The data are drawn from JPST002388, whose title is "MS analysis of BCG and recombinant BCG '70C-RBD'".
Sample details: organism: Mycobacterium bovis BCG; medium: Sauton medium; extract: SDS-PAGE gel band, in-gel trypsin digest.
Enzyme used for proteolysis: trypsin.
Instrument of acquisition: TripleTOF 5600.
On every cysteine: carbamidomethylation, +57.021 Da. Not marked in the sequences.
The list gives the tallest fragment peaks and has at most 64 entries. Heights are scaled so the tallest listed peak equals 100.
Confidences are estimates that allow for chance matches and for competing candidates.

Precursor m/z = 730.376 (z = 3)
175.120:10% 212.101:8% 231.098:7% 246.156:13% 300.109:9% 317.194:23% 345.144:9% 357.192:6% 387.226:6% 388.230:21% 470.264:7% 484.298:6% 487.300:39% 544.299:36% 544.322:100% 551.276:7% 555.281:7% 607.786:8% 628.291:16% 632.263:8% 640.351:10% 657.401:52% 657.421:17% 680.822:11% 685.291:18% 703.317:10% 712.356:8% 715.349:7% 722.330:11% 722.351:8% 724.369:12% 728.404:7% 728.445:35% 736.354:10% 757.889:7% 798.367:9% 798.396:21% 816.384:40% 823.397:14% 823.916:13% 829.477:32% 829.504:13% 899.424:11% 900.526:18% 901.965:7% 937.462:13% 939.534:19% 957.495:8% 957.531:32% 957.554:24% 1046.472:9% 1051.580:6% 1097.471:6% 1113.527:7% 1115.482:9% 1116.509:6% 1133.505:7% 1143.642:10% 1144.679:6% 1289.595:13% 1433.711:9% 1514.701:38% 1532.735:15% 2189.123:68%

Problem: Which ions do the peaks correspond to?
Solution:
y1 175.120
b3-H2O 212.101
internal-TE 231.098
y2 246.156
y3 317.194
b4 345.144
y4 388.230
y5-NH3 470.264
y5 487.300
y6 544.322
b6 632.263
y7 657.401
b7-H2O 685.291
b7 703.317
prec-H2O^3+ 724.369
y8 728.445
b8-H2O 798.367
b8 816.384
y9 829.477
b9-H2O 899.424
y10 900.526
y11-H2O 939.534
y11 957.554
b10 1046.472
b11-H2O 1115.482
b11 1133.505
y13 1143.642
b13 1289.595
b16-H2O 1514.701
b16 1532.735
prec 2189.123

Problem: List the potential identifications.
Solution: TAGDTWAITESVGATALGVAAAR
Confidence: secure, 99%
Other possibilities: -

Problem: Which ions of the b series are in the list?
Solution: b4, b6, b7, b8, b10, b11, b13 and b16.